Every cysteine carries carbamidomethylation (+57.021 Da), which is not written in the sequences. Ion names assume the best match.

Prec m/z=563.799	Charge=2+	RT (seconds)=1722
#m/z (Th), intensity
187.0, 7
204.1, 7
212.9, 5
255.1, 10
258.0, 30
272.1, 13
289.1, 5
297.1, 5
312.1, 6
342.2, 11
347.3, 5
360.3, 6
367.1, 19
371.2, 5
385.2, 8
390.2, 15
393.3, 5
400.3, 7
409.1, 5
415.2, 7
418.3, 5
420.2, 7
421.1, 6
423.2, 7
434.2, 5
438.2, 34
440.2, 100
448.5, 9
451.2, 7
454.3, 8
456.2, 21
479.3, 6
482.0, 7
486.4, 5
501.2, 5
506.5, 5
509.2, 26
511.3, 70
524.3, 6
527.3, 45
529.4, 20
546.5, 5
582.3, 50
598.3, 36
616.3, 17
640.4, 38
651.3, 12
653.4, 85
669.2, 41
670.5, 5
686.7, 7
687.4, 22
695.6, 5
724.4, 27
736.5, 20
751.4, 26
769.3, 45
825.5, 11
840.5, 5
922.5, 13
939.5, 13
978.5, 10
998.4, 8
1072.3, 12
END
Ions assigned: [(440.2, "y4+"), (653.4, "y7+"), (511.3, "y5+"), (582.3, "y6+"), (527.3, "b6-H2O+"), (598.3, "b7-H2O+"), (724.4, "y8+"), (687.4, "b8+"), (456.2, "b5-H2O+"), (616.3, "b7+"), (272.1, "y2+"), (825.5, "y9+"), (255.1, "y2-NH3+"), (385.2, "b4-H2O+"), (423.2, "y4-NH3+")]
Peptide: EATTAAAAPAPR - 99%
Modified residues: none
Formula: C47H79N15O17
Explained intensity: 47%
Cleavages seen: 7 of 11
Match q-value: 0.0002
Neutral mass: 1125.583 Da
Order not shown by the fragments: E1-T3, P9-A10, P11-R12

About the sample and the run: organism=Leishmania donovani. Sample conditions: strain: HU3; material: promastigote cells; time: mid-logarithmic growth phase; medium: RPMI with 10% fetal bovine serum and hemin. Enzymatic digestion was performed using trypsin. Spectra were acquired on LTQ Orbitrap Velos. MS2 resolution: low (0.5 m/z tolerance).